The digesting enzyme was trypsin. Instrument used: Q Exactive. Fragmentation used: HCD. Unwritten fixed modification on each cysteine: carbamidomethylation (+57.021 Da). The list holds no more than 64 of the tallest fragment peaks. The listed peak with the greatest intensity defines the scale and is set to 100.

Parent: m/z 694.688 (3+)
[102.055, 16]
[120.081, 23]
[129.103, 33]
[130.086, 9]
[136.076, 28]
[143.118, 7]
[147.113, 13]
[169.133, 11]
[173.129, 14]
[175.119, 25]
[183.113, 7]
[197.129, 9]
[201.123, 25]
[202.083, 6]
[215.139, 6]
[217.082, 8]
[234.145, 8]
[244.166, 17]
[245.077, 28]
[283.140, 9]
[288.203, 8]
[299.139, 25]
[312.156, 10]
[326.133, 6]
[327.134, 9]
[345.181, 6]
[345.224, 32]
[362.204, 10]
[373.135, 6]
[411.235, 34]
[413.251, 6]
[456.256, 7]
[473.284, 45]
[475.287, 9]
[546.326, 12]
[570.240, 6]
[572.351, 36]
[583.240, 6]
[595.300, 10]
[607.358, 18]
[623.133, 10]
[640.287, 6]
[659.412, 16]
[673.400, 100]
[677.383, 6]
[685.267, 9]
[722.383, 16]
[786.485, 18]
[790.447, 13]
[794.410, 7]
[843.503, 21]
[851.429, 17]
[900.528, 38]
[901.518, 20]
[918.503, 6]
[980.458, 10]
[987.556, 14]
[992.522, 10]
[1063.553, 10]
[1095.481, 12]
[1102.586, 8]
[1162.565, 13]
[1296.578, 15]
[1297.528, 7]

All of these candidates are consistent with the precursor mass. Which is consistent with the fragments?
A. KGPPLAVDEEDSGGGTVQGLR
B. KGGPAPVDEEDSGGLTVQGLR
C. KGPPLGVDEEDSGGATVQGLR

Pick B, KGGPAPVDEEDSGGLTVQGLR. The matched b and y ions number 6 for A, 17 for B and 7 for C.

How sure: confident
Explained peaks: 102.06 = imm. E, 169.13 = internal-PV-CO, 173.13 = internal-TV-CO, 175.12 = y1, 183.11 = internal-TV-H2O, 197.13 = internal-PV, 201.12 = internal-TV, 202.08 = internal-SGG, 215.14 = internal-LT, 217.08 = internal-DE-CO, 245.08 = internal-DE, 283.14 = internal-GGPA, 288.20 = y2, 312.16 = internal-PVD, 345.22 = y3, 411.24 = b5, 413.25 = y8-H2O++, 456.26 = y4-NH3, 473.28 = y4, 570.24 = internal-PVDEE, 572.35 = y5, 607.36 = b7, 673.40 = y6, 685.27 = internal-PVDEED, 722.38 = b8, 786.49 = y7, 843.50 = y8, 851.43 = b9, 900.53 = y9, 980.46 = b10, 987.56 = y10, 1102.59 = y11, 1296.58 = b14